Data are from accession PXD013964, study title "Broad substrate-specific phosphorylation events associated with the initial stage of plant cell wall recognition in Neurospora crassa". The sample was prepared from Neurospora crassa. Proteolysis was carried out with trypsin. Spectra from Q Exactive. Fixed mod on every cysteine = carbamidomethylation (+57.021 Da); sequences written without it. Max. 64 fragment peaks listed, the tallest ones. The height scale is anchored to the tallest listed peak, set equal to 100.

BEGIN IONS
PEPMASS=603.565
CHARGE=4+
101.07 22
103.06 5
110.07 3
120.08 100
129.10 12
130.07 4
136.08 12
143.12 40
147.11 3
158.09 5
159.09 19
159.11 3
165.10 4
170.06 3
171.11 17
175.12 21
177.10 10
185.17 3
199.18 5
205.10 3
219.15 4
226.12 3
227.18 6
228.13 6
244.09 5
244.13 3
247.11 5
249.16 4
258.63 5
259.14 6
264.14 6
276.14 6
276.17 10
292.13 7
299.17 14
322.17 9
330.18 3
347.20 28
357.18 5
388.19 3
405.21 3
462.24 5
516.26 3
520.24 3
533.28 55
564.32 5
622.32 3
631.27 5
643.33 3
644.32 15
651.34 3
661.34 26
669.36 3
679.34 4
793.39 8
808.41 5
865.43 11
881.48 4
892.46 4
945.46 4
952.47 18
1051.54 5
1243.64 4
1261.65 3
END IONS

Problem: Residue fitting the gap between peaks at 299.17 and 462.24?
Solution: The match is tyrosine (Y): gap 163.07, residue mass 163.06.

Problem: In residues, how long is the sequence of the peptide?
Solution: It contains 21 residues.

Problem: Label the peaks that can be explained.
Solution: [(120.08, "Imm-F"), (533.28, "y4"), (143.12, "a2"), (347.20, "y3"), (661.34, "y5"), (101.07, "Imm-Q"), (175.12, "y1"), (159.09, "Imm-W"), (952.47, "y8"), (171.11, "b2"), (644.32, "y5-NH3"), (299.17, "b3"), (136.08, "Imm-Y"), (865.43, "y7"), (177.10, "int(GF-CO)"), (276.17, "y2"), (322.17, "y5-H2O^2"), (292.13, "int(QY)"), (259.14, "y2-NH3"), (228.13, "int(VQ)"), (264.14, "int(QY-CO)"), (276.14, "int(FQ)"), (244.09, "int(NE)"), (808.41, "y6"), (357.18, "int(LNE)"), (158.09, "y1-NH3"), (462.24, "b4"), (258.63, "y4-NH3^2"), (1051.54, "y9"), (1243.64, "b11-H2O"), (165.10, "y3-H2O^2"), (1261.65, "b11"), (330.18, "y3-NH3"), (643.33, "y5-H2O"), (516.26, "y4-NH3"), (405.21, "int(QYL)"), (205.10, "int(GF)"), (244.13, "int(KD)"), (622.32, "b11-H2O^2"), (520.24, "int(YLNE)")]

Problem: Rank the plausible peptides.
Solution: AVQYLNEIKDSVVSGFQWATR - almost certain, 99%

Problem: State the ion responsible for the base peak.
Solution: The identity of the m/z 120.08 peak is Imm-F: the immonium ion of phenylalanine.

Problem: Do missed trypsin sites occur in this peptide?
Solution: No cut occurred after K9, so the count is 1.

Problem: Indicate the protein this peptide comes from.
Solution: Elongation factor 2 (cot-3, Q96X45), residues 653 to 673.